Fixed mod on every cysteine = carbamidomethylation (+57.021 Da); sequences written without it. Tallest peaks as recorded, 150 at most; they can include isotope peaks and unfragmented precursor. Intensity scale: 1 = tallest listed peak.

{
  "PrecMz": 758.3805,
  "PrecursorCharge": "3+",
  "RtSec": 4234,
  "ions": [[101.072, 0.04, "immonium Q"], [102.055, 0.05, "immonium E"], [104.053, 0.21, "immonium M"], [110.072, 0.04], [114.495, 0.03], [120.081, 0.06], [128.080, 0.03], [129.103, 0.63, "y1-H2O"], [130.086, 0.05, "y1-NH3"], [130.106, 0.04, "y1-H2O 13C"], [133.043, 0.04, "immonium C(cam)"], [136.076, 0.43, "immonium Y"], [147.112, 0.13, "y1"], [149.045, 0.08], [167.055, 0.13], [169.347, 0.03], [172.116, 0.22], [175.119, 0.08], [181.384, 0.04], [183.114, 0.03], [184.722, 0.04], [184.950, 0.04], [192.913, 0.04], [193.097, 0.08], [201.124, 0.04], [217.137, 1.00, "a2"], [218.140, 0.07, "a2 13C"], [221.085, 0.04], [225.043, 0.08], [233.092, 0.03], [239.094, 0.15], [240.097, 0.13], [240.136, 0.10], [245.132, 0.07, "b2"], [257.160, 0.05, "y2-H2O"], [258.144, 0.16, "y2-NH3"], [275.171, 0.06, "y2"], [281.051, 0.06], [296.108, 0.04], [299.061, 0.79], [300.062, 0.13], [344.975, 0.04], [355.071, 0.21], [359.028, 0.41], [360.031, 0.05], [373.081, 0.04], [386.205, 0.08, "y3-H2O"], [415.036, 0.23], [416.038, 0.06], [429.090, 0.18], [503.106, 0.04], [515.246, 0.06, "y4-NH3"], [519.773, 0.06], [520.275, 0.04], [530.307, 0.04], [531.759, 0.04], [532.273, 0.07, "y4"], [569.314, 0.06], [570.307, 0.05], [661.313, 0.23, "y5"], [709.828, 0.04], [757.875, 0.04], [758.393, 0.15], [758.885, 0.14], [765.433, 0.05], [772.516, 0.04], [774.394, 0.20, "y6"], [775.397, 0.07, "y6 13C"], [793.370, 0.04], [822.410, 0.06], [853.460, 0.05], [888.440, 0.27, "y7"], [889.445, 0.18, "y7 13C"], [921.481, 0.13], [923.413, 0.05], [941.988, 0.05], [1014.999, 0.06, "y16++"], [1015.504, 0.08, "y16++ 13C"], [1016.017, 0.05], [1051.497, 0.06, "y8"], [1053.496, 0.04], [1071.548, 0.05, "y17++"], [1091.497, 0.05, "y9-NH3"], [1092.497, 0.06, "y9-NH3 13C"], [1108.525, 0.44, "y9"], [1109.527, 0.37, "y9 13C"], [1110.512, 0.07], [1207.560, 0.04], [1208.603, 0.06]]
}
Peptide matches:
#1 MIKEKLCYVGYNIEQEQK [near certain]
Theoretical neutral mass: 2272.1232 Da | Precursor error: -1.5 ppm | Cleavages seen: 10 of 17

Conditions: This sample is of Homo sapiens origin. Enzymatic digestion was performed using trypsin. MS2 fragmentation method: HCD.